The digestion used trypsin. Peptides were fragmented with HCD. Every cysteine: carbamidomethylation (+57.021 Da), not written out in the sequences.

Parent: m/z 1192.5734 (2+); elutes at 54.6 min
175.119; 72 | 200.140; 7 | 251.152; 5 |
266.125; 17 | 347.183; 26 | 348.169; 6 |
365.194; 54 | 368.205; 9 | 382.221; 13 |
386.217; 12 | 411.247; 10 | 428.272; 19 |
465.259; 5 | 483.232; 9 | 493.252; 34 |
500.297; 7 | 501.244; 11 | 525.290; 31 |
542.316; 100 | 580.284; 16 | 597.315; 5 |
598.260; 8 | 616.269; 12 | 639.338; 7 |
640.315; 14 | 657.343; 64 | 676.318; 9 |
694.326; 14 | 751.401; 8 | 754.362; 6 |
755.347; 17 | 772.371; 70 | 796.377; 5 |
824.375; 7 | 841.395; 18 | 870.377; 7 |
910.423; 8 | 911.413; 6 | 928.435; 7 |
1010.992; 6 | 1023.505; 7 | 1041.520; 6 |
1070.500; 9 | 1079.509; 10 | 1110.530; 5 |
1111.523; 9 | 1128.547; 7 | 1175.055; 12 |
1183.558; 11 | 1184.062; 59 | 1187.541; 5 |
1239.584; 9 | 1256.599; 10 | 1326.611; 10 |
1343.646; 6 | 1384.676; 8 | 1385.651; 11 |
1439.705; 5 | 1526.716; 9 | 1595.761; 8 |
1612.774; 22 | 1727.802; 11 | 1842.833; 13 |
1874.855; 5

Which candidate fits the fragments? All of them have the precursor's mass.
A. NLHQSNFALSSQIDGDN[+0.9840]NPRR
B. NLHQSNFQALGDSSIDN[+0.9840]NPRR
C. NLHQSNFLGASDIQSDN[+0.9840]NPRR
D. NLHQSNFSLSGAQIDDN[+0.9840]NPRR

NLHQSNFSLSGAQIDDN[+0.9840]NPRR, choice D. The number of matched b and y ions is 13 for A, 13 for B, 13 for C and 19 for D.

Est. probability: 99%
Peak identities:
- y1, 175.119
- y3, 428.272
- y4, 542.316
- y5, 657.343
- y6, 772.371
- y12, 1343.646
- b3, 365.194
- b4, 493.252
- b5, 580.284
- b6, 694.326
- b7, 841.395
- b8, 928.435
- b9, 1041.520
- b10, 1128.547
- b12, 1256.599
- b13, 1384.676
- b15, 1612.774
- b16, 1727.802
- b17, 1842.833
- y3-NH3, 411.247
- y4-NH3, 525.290
- y5-NH3, 640.315
- y6-H2O, 754.362
- y6-NH3, 755.347
- y7-NH3, 870.377
- y12-NH3, 1326.611
- y14-NH3, 1526.716
- y17-NH3, 1874.855
- y19-NH3^2, 1070.500
- b3-H2O, 347.183
- b3-NH3, 348.169
- b6-H2O, 676.318
- b7-NH3, 824.375
- b8-H2O, 910.423
- b9-H2O, 1023.505
- b10-H2O, 1110.530
- b10-NH3, 1111.523
- b12-NH3, 1239.584
- b15-NH3, 1595.761
- a2, 200.140
- a4, 465.259
- precursor-H2O^2, 1183.558
- precursor-NH3^2, 1184.062
- int(LH), 251.152
- int(HQ), 266.125
- int(NPR), 368.205
- int(N[+0.9840]NPR), 483.232